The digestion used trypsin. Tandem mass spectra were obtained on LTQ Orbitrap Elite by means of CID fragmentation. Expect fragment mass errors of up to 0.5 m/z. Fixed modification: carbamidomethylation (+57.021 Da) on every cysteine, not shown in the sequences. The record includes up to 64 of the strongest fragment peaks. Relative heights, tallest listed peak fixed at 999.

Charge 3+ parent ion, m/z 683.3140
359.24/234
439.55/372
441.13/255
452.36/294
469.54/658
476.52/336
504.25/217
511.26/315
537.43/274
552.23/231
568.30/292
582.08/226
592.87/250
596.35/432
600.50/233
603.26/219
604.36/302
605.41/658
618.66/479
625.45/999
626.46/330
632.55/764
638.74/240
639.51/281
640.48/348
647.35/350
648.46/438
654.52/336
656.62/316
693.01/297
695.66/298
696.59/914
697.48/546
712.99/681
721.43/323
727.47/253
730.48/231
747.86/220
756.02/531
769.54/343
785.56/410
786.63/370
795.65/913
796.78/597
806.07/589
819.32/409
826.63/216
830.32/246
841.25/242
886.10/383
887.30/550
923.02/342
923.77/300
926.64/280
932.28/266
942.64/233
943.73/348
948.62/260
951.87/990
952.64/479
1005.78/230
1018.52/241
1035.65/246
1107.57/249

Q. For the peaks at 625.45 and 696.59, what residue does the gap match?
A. Gap 71.14: alanine (A), residue mass 71.04.

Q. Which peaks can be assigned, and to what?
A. [(439.55, "y3 +YEK"), (625.45, "y5 +SV"), (696.59, "y6 +A"), (795.65, "y7 +V"), (942.64, "y8 +M[+15.9949]"), (632.55, "y11^2 +YSA"), (932.28, "y16^2"), (656.62, "b6"), (785.56, "b7 +E"), (948.62, "b8 +Y"), (1035.65, "b9 +S"), (756.02, "b14^2"), (887.30, "b16^2 +VY"), (951.87, "b17^2 +E"), (639.51, "b6-NH3"), (626.46, "y5 isotope"), (697.48, "y6 isotope"), (796.78, "y7 isotope")]

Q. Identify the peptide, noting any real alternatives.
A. ANNLDQEYSAM[+15.9949]VASVYEK
Probability: 99%

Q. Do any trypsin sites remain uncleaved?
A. No site was missed.

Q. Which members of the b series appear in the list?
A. b6, b7, b8, b9, b14, b16 and b17.